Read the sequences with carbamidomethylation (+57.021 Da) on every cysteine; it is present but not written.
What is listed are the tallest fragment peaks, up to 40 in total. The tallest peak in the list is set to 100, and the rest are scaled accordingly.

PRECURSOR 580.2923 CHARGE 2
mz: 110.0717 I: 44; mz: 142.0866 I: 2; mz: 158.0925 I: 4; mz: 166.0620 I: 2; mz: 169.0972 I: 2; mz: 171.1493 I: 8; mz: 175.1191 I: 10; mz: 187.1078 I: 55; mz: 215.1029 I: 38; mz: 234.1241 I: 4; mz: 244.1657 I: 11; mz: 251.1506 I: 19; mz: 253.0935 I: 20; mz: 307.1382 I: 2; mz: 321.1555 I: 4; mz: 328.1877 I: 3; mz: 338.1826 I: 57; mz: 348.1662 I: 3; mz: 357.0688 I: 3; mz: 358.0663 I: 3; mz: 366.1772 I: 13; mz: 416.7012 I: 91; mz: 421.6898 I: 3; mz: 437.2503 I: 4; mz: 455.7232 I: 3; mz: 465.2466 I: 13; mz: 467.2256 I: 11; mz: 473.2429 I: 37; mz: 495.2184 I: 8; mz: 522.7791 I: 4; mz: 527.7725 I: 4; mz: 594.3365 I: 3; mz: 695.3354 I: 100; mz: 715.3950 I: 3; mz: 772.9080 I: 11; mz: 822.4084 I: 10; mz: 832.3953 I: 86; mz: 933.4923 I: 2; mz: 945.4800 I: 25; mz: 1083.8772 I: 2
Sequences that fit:
  DVLHDIEYR - 99%
PTMs: none | Molecular formula: C51H78N14O17 | Calculated monoisotopic mass: 1158.5669 Da | Intensity explained: 89% | Protein match: START domain-containing protein 10 (STARD10, Q9Y365) | Neutral mass: 1158.570 Da | Residues whose order the peaks leave open: D5-I6
Ion assignments:
mz: 110.0717 I: 44 ann: immonium H; mz: 142.0866 I: 2 ann: unknown; mz: 158.0925 I: 4 ann: y1-NH3; mz: 166.0620 I: 2 ann: unknown; mz: 169.0972 I: 2 ann: unknown; mz: 171.1493 I: 8 ann: unknown; mz: 175.1191 I: 10 ann: y1; mz: 187.1078 I: 55 ann: a2; mz: 215.1029 I: 38 ann: b2; mz: 234.1241 I: 4 ann: unknown; mz: 244.1657 I: 11 ann: unknown; mz: 251.1506 I: 19 ann: internal LH; mz: 253.0935 I: 20 ann: internal HD; mz: 307.1382 I: 2 ann: unknown; mz: 321.1555 I: 4 ann: y2-NH3; mz: 328.1877 I: 3 ann: b3; mz: 338.1826 I: 57 ann: y2; mz: 348.1662 I: 3 ann: unknown; mz: 357.0688 I: 3 ann: unknown; mz: 358.0663 I: 3 ann: unknown; mz: 366.1772 I: 13 ann: internal LHD; mz: 416.7012 I: 91 ann: y6++; mz: 421.6898 I: 3 ann: unknown; mz: 437.2503 I: 4 ann: a4; mz: 455.7232 I: 3 ann: unknown; mz: 465.2466 I: 13 ann: b4; mz: 467.2256 I: 11 ann: y3; mz: 473.2429 I: 37 ann: y7++; mz: 495.2184 I: 8 ann: internal HDIE; mz: 522.7791 I: 4 ann: y8++; mz: 527.7725 I: 4 ann: unknown; mz: 594.3365 I: 3 ann: unknown; mz: 695.3354 I: 100 ann: y5; mz: 715.3950 I: 3 ann: unknown; mz: 772.9080 I: 11 ann: unknown; mz: 822.4084 I: 10 ann: unknown; mz: 832.3953 I: 86 ann: y6; mz: 933.4923 I: 2 ann: unknown; mz: 945.4800 I: 25 ann: y7; mz: 1083.8772 I: 2 ann: unknown

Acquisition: Species of origin: Homo sapiens. Acquired with HCD fragmentation.